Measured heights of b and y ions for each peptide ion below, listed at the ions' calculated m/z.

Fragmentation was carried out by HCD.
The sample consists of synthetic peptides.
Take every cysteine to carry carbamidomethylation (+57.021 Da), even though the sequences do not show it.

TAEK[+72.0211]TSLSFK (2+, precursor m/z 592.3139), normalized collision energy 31
147.113(0.312) [y1+]  173.092(1.000) [b2+]  294.181(0.164) [y2+]  302.135(0.123) [b3+]  381.213(0.386) [y3+]  441.750(0.240) [y7++]
494.297(0.131) [y4+]  502.251(0.069) [b4+]  506.271(0.062) [y8++]  541.790(0.158) [y9++]  581.329(0.246) [y5+]  603.298(0.007) [b5+]
682.377(0.714) [y6+]  690.330(0.059) [b6+]  882.493(0.374) [y7+]  1011.536(0.655) [y8+]  1082.573(0.059) [y9+]

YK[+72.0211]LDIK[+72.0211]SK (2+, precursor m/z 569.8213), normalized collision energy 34
147.113(0.145) [y1+]  234.145(0.169) [y2+]  364.187(0.341) [b2+]  434.261(0.310) [y3+]  477.271(0.058) [b3+]  488.290(0.071) [y7++]
547.345(0.247) [y4+]  592.298(0.048) [b4+]  662.372(0.387) [y5+]  705.382(0.018) [b5+]  775.456(1.000) [y6+]  975.572(0.223) [y7+]

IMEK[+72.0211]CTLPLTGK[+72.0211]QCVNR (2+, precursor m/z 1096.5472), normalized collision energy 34
175.119(0.997) [y1+]  245.132(0.714) [b2+]  289.162(0.266) [y2+]  374.174(0.529) [b3+]  388.230(0.324) [y3+]  574.291(0.911) [b4+]
933.457(0.363) [y7+]  1516.775(1.000) [b12+]

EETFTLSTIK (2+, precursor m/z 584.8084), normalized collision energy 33
147.113(0.219) [y1+]  259.092(0.194) [b2+]  260.197(0.138) [y2+]  360.140(0.033) [b3+]  361.245(0.149) [y3+]  405.242(0.018) [y7++]
448.277(0.453) [y4+]  561.361(0.427) [y5+]  662.408(1.000) [y6+]  809.477(0.404) [y7+]  910.524(0.444) [y8+]  1039.567(0.028) [y9+]

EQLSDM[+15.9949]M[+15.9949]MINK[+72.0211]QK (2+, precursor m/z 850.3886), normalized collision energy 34
147.113(0.633) [y1+]  258.108(0.352) [b2+]  275.171(0.201) [y2+]  475.287(1.000) [y3+]  589.330(0.335) [y4+]  702.414(0.190) [y5+]
833.455(0.443) [y6+]  1329.585(0.157) [y10+]

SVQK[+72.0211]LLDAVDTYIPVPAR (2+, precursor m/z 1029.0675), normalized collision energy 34
175.119(0.174) [y1+]  187.108(0.104) [b2+]  246.156(0.007) [y2+]  315.166(0.167) [b3+]  343.209(0.417) [y3+]  515.282(0.385) [b4+]
516.280(0.052) [y9++]  539.330(1.000) [y5+]  628.366(0.117) [b5+]  652.414(0.210) [y6+]  741.451(0.040) [b6+]  815.477(0.125) [y7+]
856.477(0.027) [b7+]  916.525(0.396) [y8+]  927.515(0.083) [b8+]  1026.583(0.034) [b9+]  1031.552(0.446) [y9+]  1130.620(0.325) [y10+]
1201.658(0.417) [y11+]  1316.684(0.622) [y12+]  1429.769(0.637) [y13+]  1542.853(0.337) [y14+]  1742.969(0.082) [y15+]

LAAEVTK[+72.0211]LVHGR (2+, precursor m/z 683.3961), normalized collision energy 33
175.119(0.161) [y1+]  185.128(0.400) [b2+]  232.140(0.292) [y2+]  256.166(0.214) [b3+]  369.199(0.379) [y3+]  385.208(0.210) [b4+]
391.238(0.168) [y6++]  441.761(0.091) [y7++]  468.268(0.320) [y4+]  484.277(0.033) [b5+]  491.296(0.107) [y8++]  555.817(0.068) [y9++]
581.352(0.320) [y5+]  585.324(0.035) [b6+]  591.336(0.222) [y10++]  626.854(0.202) [y11++]  781.468(0.780) [y6+]  785.440(0.040) [b7+]
882.516(1.000) [y7+]  898.524(0.038) [b8+]  981.584(0.537) [y8+]  997.593(0.011) [b9+]  1110.627(0.277) [y9+]  1134.652(0.024) [b10+]
1181.664(0.351) [y10+]  1252.701(0.103) [y11+]

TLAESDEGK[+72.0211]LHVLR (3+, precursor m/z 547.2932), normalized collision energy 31
175.119(0.670) [y1+]  215.139(1.000) [b2+]  262.669(0.018) [y4++]  286.176(0.130) [b3+]  288.203(0.314) [y2+]  319.211(0.005) [y5++]
387.271(0.241) [y3+]  415.219(0.060) [b4+]  447.780(0.175) [y7++]  502.251(0.047) [b5+]  512.301(0.332) [y8++]  524.330(0.532) [y4+]
569.814(0.151) [y9++]  613.330(0.674) [y10++]  637.414(0.340) [y5+]  676.838(0.066) [b12++]  677.852(0.272) [y11++]  713.370(0.699) [y12++]
733.380(0.034) [b13++]  769.912(0.024) [y13++]  837.531(0.079) [y6+]  894.552(0.248) [y7+]  1023.595(0.116) [y8+]  1138.621(0.151) [y9+]
1225.654(0.131) [y10+]  1352.669(0.011) [b12+]

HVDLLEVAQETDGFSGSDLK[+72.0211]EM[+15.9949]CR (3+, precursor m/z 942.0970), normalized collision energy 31
175.119(1.000) [y1+]  237.135(0.129) [b2+]  352.162(0.336) [b3+]  465.246(0.066) [b4+]  482.185(0.039) [y3+]  503.272(0.088) [b9++]
567.793(0.036) [b10++]  578.330(0.338) [b5+]  704.341(0.079) [b13++]  707.372(0.917) [b6+]  737.819(0.231) [y12++]  806.441(0.521) [b7+]
877.478(0.543) [b8+]  974.407(0.020) [y16++]  1005.536(0.274) [b9+]  1123.981(0.075) [y19++]  1134.579(0.272) [b10+]  1172.053(0.050) [b21++]
1235.627(0.057) [b11+]  1237.065(0.051) [y21++]  1344.112(0.023) [y23++]  1350.654(0.093) [b12+]  1407.675(0.075) [b13+]  1554.743(0.042) [b14+]
1785.829(0.019) [b17+]